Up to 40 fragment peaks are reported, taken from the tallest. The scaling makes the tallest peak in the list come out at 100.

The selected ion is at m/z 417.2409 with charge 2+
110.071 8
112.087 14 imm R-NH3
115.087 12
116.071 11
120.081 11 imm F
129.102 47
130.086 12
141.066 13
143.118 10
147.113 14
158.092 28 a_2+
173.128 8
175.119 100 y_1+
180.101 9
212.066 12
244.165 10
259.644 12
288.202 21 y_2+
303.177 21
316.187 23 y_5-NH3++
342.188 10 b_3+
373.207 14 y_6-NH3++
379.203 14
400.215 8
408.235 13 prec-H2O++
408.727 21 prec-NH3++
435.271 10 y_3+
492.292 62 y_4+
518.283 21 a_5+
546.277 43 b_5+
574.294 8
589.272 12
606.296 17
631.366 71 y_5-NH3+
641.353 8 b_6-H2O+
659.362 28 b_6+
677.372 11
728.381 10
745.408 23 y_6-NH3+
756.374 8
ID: ANRGFIR
Probability: 98%
Modified residues: none
Theoretical neutral mass: 832.4668 Da
Error: +0.6 ppm
Intensity explained: 65%
Backbone bonds with an ion: 4 of 6
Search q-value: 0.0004
Protein match: Laminin subunit gamma-1 (LAMC1, P11047)
Organism: Homo sapiens
Stretches of unproven order: A1-R3

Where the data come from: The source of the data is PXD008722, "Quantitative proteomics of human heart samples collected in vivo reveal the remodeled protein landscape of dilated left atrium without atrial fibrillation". Sampled organism(s): Homo sapiens. Sample conditions: material: right atrium biopsy; clinical group: mitral valve regurgitation; fraction: 8. The protein sample was treated with trypsin for digestion. Fragmentation was carried out by HCD, with Q Exactive as the instrument.